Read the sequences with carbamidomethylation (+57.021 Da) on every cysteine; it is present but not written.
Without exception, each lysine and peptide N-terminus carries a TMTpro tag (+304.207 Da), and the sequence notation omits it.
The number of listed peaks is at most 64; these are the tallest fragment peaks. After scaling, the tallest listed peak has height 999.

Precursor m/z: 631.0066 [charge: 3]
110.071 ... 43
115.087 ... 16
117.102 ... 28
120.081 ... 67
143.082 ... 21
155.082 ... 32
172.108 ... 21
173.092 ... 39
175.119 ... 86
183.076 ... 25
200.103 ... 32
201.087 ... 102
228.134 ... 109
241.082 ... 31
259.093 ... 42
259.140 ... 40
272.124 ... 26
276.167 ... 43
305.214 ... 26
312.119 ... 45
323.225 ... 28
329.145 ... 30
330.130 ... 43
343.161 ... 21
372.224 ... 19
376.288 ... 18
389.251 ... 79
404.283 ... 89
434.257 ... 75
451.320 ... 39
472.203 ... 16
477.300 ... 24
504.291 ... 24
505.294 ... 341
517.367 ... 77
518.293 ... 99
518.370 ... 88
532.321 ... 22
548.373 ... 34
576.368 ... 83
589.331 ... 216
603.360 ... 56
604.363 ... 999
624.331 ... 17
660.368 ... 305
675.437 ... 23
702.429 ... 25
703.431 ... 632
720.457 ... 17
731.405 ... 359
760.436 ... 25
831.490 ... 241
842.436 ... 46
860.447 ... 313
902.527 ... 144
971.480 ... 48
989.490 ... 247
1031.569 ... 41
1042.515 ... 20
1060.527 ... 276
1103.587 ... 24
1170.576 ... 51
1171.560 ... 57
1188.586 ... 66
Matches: {"EAVVQAEEAAAEITR": "99%"}
PTMs: only the fixed ones | Precursor error: -2.1 ppm | Intensity explained: 88% | Backbone bonds with an ion: 14 of 14 | Precursor neutral mass: 1889.998 Da | Order taken from the database: none
Ion assignments: 175.119 is y1+, 276.167 is y2+, 389.251 is y3+, 518.293 is y4+, 589.331 is y5+, 660.368 is y6+, 731.405 is y7+, 860.447 is y8+, 989.490 is y9+, 1060.527 is y10+, 1188.586 is y11+, 434.257 is b1+, 505.294 is b2+, 604.363 is b3+, 703.431 is b4+, 831.490 is b5+, 902.527 is b6+, 1031.569 is b7+, 259.140 is y2-NH3+, 372.224 is y3-NH3+, 842.436 is y8-H2O+, 971.480 is y9-H2O+, 1042.515 is y10-H2O+, 1170.576 is y11-H2O+, 1171.560 is y11-NH3+, 477.300 is a2+, 576.368 is a3+, 675.437 is a4+, 115.087 is internal-AA-CO, 143.082 is internal-AA, 172.108 is internal-QA-CO, 173.092 is internal-AE-CO, 183.076 is internal-AE-H2O, 200.103 is internal-QA, 201.087 is internal-AE, 228.134 is internal-VQ, 241.082 is internal-EE-H2O, 259.093 is internal-EE, 272.124 is internal-EAA, 312.119 is internal-AEE-H2O, 329.145 is internal-QAE, 330.130 is internal-AEE, 343.161 is internal-EAAA, 305.214 is cleaved tag

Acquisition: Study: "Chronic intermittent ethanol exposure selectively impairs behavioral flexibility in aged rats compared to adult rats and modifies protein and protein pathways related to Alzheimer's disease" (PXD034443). The sample was sourced from Rattus norvegicus. Recorded for this sample: material: hippocampus; time: aged (70 weeks old at start); tmt mix: ethanol gavage and water gavage rats; fraction: 9. Digestion: trypsin. The mass spectrometer was Q Exactive HF.